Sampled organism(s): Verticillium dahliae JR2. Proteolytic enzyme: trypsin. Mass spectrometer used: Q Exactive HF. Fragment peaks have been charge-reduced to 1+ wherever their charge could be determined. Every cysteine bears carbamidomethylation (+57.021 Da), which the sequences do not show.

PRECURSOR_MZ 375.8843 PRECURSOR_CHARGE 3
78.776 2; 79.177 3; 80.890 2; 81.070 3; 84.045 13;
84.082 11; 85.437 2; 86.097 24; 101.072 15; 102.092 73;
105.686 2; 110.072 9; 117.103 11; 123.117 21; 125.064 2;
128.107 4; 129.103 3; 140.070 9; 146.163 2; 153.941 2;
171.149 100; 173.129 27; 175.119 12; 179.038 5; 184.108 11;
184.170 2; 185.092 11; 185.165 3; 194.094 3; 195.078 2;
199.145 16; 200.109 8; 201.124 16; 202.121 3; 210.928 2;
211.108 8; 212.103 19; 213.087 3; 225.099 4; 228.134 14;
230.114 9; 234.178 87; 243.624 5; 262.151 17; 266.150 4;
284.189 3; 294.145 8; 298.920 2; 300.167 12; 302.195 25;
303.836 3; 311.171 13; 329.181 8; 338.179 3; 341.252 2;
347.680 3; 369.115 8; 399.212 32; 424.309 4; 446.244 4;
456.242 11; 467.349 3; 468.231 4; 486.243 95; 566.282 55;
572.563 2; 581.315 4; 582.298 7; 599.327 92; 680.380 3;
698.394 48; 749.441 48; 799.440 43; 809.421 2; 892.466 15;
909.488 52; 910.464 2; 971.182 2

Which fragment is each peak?
175.12 = y1 +R, 262.15 = y2 +S, 399.21 = y3 +H, 200.11 = y3^2+, 486.24 = y4 +S, 243.62 = y4^2+, 599.33 = y5 +L, 300.17 = y5^2+, 698.39 = y6 +V, 799.44 = y7 +T, 199.15 = b2 +VV, 468.23 = y4-H2O, 581.32 = y5-H2O, 582.30 = y5-NH3, 680.38 = y6-H2O, 909.49 = y8-H2O, 171.15 = a2, 173.13 = int TV-CO, 201.12 = int TV, 202.12 = int QT-CO, 212.10 = int QT-H2O, 225.10 = int SH, 228.13 = int VQ, 230.11 = int QT, 311.17 = int VQT-H2O, 329.18 = int VQT, 84.05 = imm. Q-NH3, 86.10 = imm. L/I, 101.07 = imm. Q, 110.07 = imm. H

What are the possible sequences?
VVQTVLSHSR
Reliability: 99%
Competing matches: none in contention

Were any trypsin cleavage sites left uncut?
No, none.

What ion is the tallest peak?
The peak at m/z 171.149 comes from a2, that is, the first 2 residues (VV), charge 1+, minus CO.

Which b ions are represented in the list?
b2.

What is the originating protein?
Biotin carboxylase (BJF96_g3229, A0AA44WMY0), residues 965 to 974; number of other genes with the same peptide: 1.